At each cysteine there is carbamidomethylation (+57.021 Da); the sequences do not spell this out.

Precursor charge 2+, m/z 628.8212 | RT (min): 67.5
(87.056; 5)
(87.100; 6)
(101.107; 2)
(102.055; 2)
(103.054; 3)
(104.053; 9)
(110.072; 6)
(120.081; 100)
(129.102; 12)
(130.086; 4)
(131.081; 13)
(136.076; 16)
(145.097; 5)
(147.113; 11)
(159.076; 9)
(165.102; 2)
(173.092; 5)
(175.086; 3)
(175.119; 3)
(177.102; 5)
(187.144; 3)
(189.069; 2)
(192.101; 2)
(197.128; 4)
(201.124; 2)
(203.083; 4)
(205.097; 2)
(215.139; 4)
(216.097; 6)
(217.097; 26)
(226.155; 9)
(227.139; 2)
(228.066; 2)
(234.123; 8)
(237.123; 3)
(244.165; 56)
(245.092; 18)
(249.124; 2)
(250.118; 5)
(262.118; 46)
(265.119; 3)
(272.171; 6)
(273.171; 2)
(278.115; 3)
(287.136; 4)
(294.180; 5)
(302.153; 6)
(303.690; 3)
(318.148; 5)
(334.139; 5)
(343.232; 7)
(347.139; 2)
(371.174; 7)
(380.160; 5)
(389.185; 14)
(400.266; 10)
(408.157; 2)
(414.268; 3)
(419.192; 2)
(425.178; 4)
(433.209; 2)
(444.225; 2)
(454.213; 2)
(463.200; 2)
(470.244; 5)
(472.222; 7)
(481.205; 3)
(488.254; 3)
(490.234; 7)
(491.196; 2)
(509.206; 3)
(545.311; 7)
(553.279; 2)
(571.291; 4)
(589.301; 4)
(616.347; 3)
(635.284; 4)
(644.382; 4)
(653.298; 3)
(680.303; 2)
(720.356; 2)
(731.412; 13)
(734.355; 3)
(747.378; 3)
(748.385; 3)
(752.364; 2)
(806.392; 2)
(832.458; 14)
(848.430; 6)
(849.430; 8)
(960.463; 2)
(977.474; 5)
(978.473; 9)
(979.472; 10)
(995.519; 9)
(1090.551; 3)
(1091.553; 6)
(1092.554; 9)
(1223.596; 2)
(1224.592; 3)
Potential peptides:
* FNYTSVMAVPK | 0.99
Mods: none; Formula: C58H89N13O16S; Error: +0.6 ppm; Bonds covered: 9 of 10; Protein: Large ribosomal subunit protein uL5 (rplE, Q8DS25); Species: Streptococcus mutans; Neutral mass: 1255.628 Da
Peak identities: 147.113 [y1] | 244.165 [y2] | 343.232 [y3] | 414.268 [y4] | 545.311 [y5] | 644.382 [y6] | 731.412 [y7] | 832.458 [y8] | 995.519 [y9] | 262.118 [b2] | 425.178 [b3] | 129.102 [y1-H2O] | 130.086 [y1-NH3] | 226.155 [y2-H2O] | 227.139 [y2-NH3] | 1091.553 [y10-H2O] | 245.092 [b2-NH3] | 408.157 [b3-NH3] | 509.206 [b4-NH3] | 234.123 [a2] | 197.128 [VP internal] | 203.083 [MA internal] | 237.123 [YT-CO internal] | 250.118 [NY-CO internal] | 265.119 [YT internal] | 278.115 [NY internal] | 302.153 [VMA internal] | 318.148 [SVM internal] | 389.185 [SVMA internal] | 87.056 [imm(N)] | 101.107 [imm(K)] | 104.053 [imm(M)] | 120.081 [imm(F)] | 136.076 [imm(Y)]
Looks chimeric with: SAITATNMLETMTDKPR/3 at m/z 627.31, with 159.076 [b2] | 175.119 [y1] | 272.171 [y2] | 400.266 [y3] | 747.378 [y6] | 848.430 [y7] | 977.474 [y8] | 1090.551 [y9]

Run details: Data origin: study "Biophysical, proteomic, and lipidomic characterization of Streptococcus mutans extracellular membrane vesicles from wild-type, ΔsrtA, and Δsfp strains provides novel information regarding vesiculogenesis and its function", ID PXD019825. The specimen is from Streptococcus mutans serotype C. Conditions of this sample: material: cytoplasmic membrane; medium: Terleckyj defined medium; genotype: wild type. Enzyme: trypsin. Mass spectrometer used: Q Exactive HF.